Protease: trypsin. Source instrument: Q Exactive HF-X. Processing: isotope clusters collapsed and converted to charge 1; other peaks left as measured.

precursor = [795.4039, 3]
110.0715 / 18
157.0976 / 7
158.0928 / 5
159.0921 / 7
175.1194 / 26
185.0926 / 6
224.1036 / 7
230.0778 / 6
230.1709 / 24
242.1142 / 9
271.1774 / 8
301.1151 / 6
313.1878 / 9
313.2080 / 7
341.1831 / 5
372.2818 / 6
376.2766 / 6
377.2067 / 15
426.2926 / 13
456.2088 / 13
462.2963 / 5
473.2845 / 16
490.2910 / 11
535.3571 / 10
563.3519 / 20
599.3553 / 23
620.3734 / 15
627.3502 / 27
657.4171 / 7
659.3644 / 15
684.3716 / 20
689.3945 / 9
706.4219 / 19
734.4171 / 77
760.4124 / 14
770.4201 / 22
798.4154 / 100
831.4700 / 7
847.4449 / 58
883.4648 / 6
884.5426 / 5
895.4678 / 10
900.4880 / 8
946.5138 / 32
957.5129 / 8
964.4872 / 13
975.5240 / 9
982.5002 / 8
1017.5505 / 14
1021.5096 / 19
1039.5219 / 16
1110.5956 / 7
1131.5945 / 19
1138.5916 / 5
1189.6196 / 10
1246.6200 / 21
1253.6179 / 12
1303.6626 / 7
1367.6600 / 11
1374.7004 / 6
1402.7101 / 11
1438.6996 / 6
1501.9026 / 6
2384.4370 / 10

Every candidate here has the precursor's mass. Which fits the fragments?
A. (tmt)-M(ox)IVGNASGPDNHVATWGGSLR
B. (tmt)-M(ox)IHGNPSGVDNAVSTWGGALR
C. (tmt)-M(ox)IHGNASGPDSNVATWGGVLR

Answer: B
b and y ions with a match: 9 for A, 22 for B and 6 for C.

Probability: 0.99
Ions assigned: y(1) +R 175.1194, y(5) 473.2845, y(6) +W 659.3644, y(7) +T 760.4124, y(8) +S 847.4449, y(9) +V 946.5138, y(10) +A 1017.5505, y(11) +N 1131.5945, y(12) +D 1246.6200, y(14) +GV 1402.7101, b(1) +(tmt)-M(ox) 377.2067, b(2) +I 490.2910, b(3) +H 627.3502, b(4) +G 684.3716, b(5) +N 798.4154, b(6) +P 895.4678, b(7) +S 982.5002, b(8) +G 1039.5219, b(9) +V 1138.5916, b(10) +D 1253.6179, b(11) +N 1367.6600, b(12) +A 1438.6996, y(1)-NH3 158.0928, y(2)-NH3 271.1774, b(2)-CH4SO 426.2926, b(3)-CH4SO 563.3519, b(4)-CH4SO 620.3734, b(5)-CH4SO 734.4171, b(6)-CH4SO 831.4700, b(7)-H2O 964.4872, b(8)-CH4SO 975.5240, b(8)-H2O 1021.5096, b(10)-CH4SO 1189.6196, b(11)-CH4SO 1303.6626, b(12)-CH4SO 1374.7004, a(2) 462.2963, a(3) 599.3553, a(5) 770.4201, a(9) 1110.5956, int GV 157.0976, int PS 185.0926, int PSG-H2O 224.1036, int DN 230.0778, int PSG 242.1142, int DNA 301.1151, int PSGV 341.1831, int PSGVD 456.2088, immonium H 110.0715, immonium W 159.0921, intact tag 230.1709